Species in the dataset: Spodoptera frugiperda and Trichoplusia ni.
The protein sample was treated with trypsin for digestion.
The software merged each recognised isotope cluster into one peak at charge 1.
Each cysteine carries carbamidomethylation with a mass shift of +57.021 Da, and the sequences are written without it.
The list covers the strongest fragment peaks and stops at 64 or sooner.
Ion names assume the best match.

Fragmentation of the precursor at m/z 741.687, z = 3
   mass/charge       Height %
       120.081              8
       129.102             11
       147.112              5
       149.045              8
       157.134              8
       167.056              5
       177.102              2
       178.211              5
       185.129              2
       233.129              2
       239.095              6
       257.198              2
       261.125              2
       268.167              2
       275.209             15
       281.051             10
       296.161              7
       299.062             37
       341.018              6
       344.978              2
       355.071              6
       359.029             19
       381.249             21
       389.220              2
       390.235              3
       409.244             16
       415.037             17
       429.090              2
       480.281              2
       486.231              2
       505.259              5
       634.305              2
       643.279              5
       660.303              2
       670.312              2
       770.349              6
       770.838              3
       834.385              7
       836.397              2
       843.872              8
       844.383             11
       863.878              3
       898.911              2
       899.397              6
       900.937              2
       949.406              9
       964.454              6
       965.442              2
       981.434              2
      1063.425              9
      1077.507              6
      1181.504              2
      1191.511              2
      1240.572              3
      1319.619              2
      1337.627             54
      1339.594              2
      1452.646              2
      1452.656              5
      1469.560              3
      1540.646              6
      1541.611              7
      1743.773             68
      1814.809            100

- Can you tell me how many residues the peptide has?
  20 residues long.

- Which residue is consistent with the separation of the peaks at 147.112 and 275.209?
  The observed gap, 128.097, agrees with the residue mass of lysine (K), 128.095.

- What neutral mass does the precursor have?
  2222.039 Da [(m/z − 1.00728) × 3].

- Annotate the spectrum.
  147.112: y1 | 275.209: y2 | 390.235: y3 | 505.259: y4 | 634.305: y5 | 834.385: y7 | 949.406: y8 | 1077.507: y9 | 1240.572: y10 | 1337.627: y11 | 1452.646: y12 | 770.349: y13++ | 843.872: y14++ | 1743.773: y15 | 1814.809: y16 | 964.454: y17++ | 296.161: b3 | 409.244: b4 | 480.281: b5 | 129.102: y1-H2O | 257.198: y2-H2O | 1319.619: y11-H2O | 660.303: y11-H2O++ | 863.878: y15-NH3++ | 898.911: y16-H2O++ | 899.397: y16-NH3++ | 268.167: a3 | 381.249: a4 | 157.134: int. LA-CO | 185.129: int. LA | 233.129: int. PY-CO | 261.125: int. PY | 389.220: int. PYK | 120.081: F immonium

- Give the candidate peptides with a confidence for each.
  (-17.03)-QLAIAGFSDPYKDAEEDDKK, probability 0.99

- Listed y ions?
  y1, y2, y3, y4, y5, y7, y8, y9, y10, y11, y12, y13, y14, y15, y16 and y17.

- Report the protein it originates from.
  [histone H3]-dimethyl-L-lysine(9) demethylase (LOC118276070, A0A9R0F6Z2, Spodoptera frugiperda), residues 1260 to 1279 (not unique: other genes encoding it, 3).

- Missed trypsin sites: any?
  Missed sites: 2, after K12 and K19.

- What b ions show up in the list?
  b3, b4 and b5.